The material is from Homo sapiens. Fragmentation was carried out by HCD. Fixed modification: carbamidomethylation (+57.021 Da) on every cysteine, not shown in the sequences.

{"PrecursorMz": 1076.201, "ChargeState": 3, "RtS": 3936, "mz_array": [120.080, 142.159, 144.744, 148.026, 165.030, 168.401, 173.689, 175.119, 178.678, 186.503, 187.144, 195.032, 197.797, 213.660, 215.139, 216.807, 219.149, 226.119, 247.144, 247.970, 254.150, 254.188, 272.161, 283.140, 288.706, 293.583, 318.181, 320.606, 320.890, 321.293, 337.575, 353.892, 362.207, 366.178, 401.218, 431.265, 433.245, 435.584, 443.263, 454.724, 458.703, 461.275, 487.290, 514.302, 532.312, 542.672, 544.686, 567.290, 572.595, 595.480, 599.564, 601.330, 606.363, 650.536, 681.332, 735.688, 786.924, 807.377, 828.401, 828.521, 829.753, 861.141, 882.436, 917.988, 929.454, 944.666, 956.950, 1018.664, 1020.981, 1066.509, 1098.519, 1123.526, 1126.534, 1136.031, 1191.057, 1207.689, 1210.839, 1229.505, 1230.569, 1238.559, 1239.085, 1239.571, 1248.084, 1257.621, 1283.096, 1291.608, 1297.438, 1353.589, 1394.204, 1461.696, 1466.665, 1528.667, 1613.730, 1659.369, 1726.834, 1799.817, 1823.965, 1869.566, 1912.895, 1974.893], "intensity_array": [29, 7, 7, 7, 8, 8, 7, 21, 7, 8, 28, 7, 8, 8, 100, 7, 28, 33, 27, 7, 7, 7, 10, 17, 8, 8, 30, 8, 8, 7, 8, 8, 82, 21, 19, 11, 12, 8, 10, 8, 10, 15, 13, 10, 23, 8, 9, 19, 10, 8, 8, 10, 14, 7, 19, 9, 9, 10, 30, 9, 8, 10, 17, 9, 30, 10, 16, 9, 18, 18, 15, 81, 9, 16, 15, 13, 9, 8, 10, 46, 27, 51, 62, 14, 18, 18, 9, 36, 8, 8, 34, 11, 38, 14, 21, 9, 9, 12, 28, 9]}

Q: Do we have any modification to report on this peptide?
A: No modifications to list.

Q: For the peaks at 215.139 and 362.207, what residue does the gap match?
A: Between the peaks lies a gap of 147.068, matching phenylalanine (F), for which the residue mass is 147.068.

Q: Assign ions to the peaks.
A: {"175.12": "y1", "567.29": "y4", "681.33": "y5", "828.40": "y6", "929.45": "y7", "1066.51": "y8", "1123.53": "y9", "1238.56": "y10", "1353.59": "y11", "1466.67": "y12", "1613.73": "y13", "807.38": "y13++", "1726.83": "y14", "1912.90": "y16", "956.95": "y16++", "1020.98": "y17++", "1248.08": "y22++", "1291.61": "y23++", "215.14": "b2", "362.21": "b3", "461.28": "b4", "532.31": "b5", "1098.52": "y19-NH3++", "1126.53": "y20-H2O++", "1191.06": "y21-NH3++", "1239.09": "y22-H2O++", "1239.57": "y22-NH3++", "1283.10": "y23-NH3++", "443.26": "b4-H2O", "514.30": "b5-H2O", "187.14": "a2", "219.15": "internal-FV-CO", "226.12": "internal-PQ", "247.14": "internal-FV", "254.15": "internal-ALS-H2O", "272.16": "internal-ALS", "283.14": "internal-PQG", "318.18": "internal-FVA", "431.27": "internal-LFVA", "120.08": "immonium F"}

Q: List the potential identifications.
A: TLFVALSPQGTAQGELFLDDGHTFNYQTR - 0.99

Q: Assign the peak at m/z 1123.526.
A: The signal at m/z 1123.526 is annotated y9: the last 9 residues (GHTFNYQTR), charge 1+.

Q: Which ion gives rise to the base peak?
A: The peak at m/z 215.139 is assigned to b2, which represents the first 2 residues (TL), charge 1+.

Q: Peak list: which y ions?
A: y1, y4, y5, y6, y7, y8, y9, y10, y11, y12, y13, y14, y16, y17, y22 and y23.